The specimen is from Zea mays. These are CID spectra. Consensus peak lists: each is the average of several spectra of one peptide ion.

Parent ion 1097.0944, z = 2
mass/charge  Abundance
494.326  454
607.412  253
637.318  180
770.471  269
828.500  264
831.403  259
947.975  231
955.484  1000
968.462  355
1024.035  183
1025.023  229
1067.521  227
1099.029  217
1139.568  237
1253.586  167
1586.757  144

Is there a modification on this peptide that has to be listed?
Modifications to report: none.

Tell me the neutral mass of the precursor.
2192.174 Da, found by subtracting 1.00728 from the m/z and multiplying the difference by 2.

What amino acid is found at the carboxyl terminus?
It is lysine (K).

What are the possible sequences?
* LGIPIIYGIDAVHGHNNVYK | near certain

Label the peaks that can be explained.
494.326 b_5, 607.412 b_6, 637.318 y_5, 770.471 b_7, 831.403 y_7, 955.484 y_17++, 968.462 y_8, 1024.035 b_19++, 1067.521 y_9, 1253.586 y_11, 1586.757 y_14

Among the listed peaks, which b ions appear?
b5, b6, b7 and b19.

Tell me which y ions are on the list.
y5, y7, y8, y9, y11, y14 and y17.